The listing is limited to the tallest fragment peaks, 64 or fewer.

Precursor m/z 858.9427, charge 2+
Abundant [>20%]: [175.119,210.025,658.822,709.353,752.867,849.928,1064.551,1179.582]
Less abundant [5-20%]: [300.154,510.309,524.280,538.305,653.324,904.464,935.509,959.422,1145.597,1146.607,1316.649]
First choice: LVSTHN[+0.9840]ETGLTSSLTR, probability 90%
PTMs: deamidation on N6
Theoretical neutral mass: 1715.8690 Da
Share of listed intensity explained: 76%
Organism: Pseudomonas putida
Measured neutral mass: 1715.871 Da
Order not fixed by the main ion series: L1-V2, T8-T15
Fragment annotation:
  175.119 y1+
  935.509 y9+
  1064.551 y10+
  1179.582 y11+
  1316.649 y12+
  658.822 y12++
  709.353 y13++
  752.867 y14++
  538.305 b5+
  653.324 b6+
  849.928 p-H2O++

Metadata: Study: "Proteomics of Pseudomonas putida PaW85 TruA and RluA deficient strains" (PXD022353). Sample from Pseudomonas putida KT2440. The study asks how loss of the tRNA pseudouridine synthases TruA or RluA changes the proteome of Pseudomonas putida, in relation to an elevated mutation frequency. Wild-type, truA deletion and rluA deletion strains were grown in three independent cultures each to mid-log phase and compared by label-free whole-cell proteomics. Sample details: strain: PaW85 (KT2440 isogenic); material: whole cells; genotype: rluA deletion; medium: M9 glucose + casamino acids; time: mid-log phase. For digestion, trypsin was used. Instrument of acquisition: LTQ Orbitrap XL.